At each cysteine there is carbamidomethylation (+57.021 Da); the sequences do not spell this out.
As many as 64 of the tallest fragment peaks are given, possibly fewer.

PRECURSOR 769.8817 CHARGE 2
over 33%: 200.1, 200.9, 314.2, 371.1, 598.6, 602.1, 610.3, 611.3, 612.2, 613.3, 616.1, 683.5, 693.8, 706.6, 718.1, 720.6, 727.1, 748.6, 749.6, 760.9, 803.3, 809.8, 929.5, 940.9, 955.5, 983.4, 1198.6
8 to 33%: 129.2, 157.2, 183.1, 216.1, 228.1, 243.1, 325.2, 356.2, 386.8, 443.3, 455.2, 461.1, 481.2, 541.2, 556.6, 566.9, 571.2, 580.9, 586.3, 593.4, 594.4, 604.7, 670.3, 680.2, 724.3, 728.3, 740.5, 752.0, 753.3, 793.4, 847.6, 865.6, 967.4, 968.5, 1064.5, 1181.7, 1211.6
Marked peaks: 371.1: y4 | 740.5: y7 +QLQ | 955.5: y9 +TN | 670.3: y13 2+ | 200.1: b2 +QA | 481.2: y5-H2O | 183.1: b2-NH3 | 325.2: b4-NH3 | 243.1: a3 | 443.3: a5 | 760.9: precursor-H2O 2+
Hits:
1. QAAAELTNQLQSAGH (confidence 0.75)

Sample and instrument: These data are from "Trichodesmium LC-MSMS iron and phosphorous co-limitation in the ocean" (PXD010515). Sample species: Trichodesmium erythraeum IMS101. Experimental condition: strain: IMS101. Protease: trypsin. Acquired on Orbitrap Fusion. Fragment m/z values are accurate only to about 0.5.